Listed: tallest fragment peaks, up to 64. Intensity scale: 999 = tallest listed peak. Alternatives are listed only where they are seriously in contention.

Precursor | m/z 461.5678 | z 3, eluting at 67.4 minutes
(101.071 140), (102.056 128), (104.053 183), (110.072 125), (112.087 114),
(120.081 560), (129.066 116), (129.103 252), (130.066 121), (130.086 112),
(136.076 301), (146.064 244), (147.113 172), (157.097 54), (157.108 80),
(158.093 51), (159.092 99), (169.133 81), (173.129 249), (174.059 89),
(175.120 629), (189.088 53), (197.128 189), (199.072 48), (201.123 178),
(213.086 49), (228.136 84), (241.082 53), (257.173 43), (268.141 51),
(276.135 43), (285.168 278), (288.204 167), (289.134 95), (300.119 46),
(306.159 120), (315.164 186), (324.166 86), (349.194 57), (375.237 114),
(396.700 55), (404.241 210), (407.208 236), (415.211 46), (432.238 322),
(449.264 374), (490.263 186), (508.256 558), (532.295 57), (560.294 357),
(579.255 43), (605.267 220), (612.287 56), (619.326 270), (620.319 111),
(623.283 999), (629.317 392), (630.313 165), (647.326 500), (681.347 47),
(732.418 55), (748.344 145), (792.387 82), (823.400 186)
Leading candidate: RQFQSLDTTMR
Certainty: high
Next best: none
Molecular formula: C57H95N19O19S | Monoisotopic mass: 1381.6772 Da | Precursor mass error: +3.1 ppm | Matched intensity: 62% | Protein's organism: Homo sapiens | Precursor neutral mass: 1381.682 Da
Ion assignments:
mz,ion
175.120,y1
306.159,y2
407.208,y3
508.256,y4
623.283,y5
823.400,y7
285.168,b2
432.238,b3
560.294,b4
647.326,b5
324.166,b5++
157.108,y1-H2O
158.093,y1-NH3
289.134,y2-NH3
605.267,y5-H2O
268.141,b2-NH3
415.211,b3-NH3
629.317,b5-H2O
315.164,b5-H2O++
257.173,a2
404.241,a3
173.129,SL-CO internal
201.123,SL internal
276.135,QF internal
101.071,imm Q
104.053,imm M
112.087,imm R-NH3
120.081,imm F

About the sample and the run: The biological source of the sample is Homo sapiens. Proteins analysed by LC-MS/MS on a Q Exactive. Recorded for this sample: method: Q Exactive, LC-MS/MS. Proteins were digested with trypsin. The method of fragmentation was HCD.